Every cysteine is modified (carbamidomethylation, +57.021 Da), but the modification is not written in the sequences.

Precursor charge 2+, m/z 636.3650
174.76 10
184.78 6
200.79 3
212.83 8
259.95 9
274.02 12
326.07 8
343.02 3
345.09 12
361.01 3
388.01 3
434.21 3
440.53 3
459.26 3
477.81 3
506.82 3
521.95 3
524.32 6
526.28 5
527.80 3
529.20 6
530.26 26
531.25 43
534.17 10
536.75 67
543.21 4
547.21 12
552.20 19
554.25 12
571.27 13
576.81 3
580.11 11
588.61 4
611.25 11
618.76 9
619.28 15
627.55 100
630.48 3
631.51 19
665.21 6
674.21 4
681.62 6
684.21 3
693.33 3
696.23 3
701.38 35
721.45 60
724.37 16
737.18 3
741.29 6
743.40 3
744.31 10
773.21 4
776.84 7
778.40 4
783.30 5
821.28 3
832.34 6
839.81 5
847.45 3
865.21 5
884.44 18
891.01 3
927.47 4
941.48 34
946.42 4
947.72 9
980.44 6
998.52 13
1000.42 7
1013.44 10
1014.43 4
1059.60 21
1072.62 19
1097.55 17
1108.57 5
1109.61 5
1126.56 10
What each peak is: 274.02 -> y2 +VR | 345.09 -> y3 +A | 531.25 -> y5 +GE | 701.38 -> y7 +GL | 832.34 -> y8 +M | 946.42 -> y9 +N | 1059.60 -> y10 +L | 530.26 -> y10++ | 580.11 -> y11++ +V | 326.07 -> b3 +IVL | 571.27 -> b5 +NM | 741.29 -> b7 +GL | 927.47 -> b9 +GE | 998.52 -> b10 +A | 1097.55 -> b11 +V | 554.25 -> b5-NH3 | 611.25 -> b6-NH3 | 724.37 -> b7-NH3 | 980.44 -> b10-H2O | 543.21 -> a5 | 627.55 -> prec-H2O++
Hits:
1) IVLNMGLGEAVR | firm, 99%
Modifications: none | Chemical formula: C55H98N16O16S | Intensity explained: 43% | Bond coverage: 9 of 11 | From protein: Large ribosomal subunit protein uL5 (rplE, K0NNM7) | Position in protein: 34-45 | Observed mass: 1270.715 Da | Residues the ladder does not order: G6-L7, G8-E9

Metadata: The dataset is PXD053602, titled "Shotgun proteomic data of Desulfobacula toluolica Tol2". The sample was prepared from Desulfobacula toluolica Tol2. For digestion, trypsin was used. Spectrometer: Bruker Daltonics amaZon series. The fragment scans are low resolution (about ±0.5 m/z).